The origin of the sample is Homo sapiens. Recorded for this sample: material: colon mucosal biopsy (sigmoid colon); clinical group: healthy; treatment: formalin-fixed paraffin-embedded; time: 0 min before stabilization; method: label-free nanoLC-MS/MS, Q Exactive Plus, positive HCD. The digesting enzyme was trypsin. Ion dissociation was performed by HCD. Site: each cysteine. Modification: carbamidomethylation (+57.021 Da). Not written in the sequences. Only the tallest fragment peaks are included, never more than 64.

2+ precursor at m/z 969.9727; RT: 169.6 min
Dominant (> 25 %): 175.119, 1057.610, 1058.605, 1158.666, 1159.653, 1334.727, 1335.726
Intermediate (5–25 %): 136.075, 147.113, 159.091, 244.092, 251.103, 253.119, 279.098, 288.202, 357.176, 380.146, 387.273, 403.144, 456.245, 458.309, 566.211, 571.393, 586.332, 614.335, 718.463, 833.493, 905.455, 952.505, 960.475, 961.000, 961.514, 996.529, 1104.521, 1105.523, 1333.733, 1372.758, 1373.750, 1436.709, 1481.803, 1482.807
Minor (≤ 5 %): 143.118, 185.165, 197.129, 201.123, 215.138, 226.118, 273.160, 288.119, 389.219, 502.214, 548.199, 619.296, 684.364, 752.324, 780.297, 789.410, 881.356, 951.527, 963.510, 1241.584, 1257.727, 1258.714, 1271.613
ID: DYTGEDVTPQN(deam)FLAVLR 98%
Modifications: deamidation on N11; Molecular formula: C86H131N21O30; Monoisotopic mass: 1937.9371 Da; Share of listed intensity explained: 49%; Bond coverage: 13 of 16; Organism: Homo sapiens; Stretches of unproven order: D1-Y2, G4-E5, P9-Q10
Ion assignments: 136.08 Imm-Y; 175.12 y1+; 201.12 internal VT; 226.12 internal PQ; 244.09 internal QN(deam); 251.10 a2+; 279.10 b2+; 288.12 internal TGE; 288.20 y2+; 380.15 b3+; 387.27 y3+; 403.14 internal TGED; 458.31 y4+; 548.20 b5-H2O+; 566.21 b5+; 571.39 y5+; 718.46 y6+; 780.30 b7+; 833.49 y7+; 881.36 b8+; 1058.61 y9+; 1159.65 y10+; 1258.71 y11+; 1373.75 y12+